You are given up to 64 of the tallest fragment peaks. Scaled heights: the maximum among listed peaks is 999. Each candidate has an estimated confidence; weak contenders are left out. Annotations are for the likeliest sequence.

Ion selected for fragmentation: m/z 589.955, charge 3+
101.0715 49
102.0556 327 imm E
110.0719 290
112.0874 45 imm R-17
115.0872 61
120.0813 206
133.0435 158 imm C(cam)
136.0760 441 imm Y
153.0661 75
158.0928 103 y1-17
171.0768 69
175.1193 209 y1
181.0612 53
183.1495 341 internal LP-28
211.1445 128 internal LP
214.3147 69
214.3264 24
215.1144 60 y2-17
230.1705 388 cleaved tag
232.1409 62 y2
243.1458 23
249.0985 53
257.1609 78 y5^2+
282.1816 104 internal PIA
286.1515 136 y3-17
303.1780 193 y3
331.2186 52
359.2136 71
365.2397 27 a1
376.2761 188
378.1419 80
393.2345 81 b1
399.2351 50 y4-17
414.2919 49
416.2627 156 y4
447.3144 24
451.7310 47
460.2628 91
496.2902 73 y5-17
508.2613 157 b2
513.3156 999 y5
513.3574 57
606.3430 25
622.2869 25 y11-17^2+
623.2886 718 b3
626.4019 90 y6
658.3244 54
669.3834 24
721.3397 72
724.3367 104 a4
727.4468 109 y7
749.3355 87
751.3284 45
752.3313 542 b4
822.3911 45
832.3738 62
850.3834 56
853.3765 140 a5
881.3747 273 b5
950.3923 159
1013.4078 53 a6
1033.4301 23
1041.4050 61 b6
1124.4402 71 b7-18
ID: (tmt)-YDDEEC(cam)TLPIAGR
Certainty: firm
Modifications: a TMT 6/10/11-plex tag on the N-terminus and carbamidomethylation on C6
Calculated mass: 1766.8348 Da
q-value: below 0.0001
Protein: Fibrillin-1 (Fbn1, Q61554)
Location: 964-976
Organism: Mus musculus
Residues whose order the peaks leave open: none

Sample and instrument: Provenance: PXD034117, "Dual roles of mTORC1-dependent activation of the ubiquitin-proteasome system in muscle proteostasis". The sample was obtained from Mus musculus. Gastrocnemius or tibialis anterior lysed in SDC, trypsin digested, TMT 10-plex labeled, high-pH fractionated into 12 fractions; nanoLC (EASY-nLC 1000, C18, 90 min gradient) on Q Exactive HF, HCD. Experimental condition: material: skeletal muscle. The peptides come from proteins digested with trypsin. Source instrument: Q Exactive HF.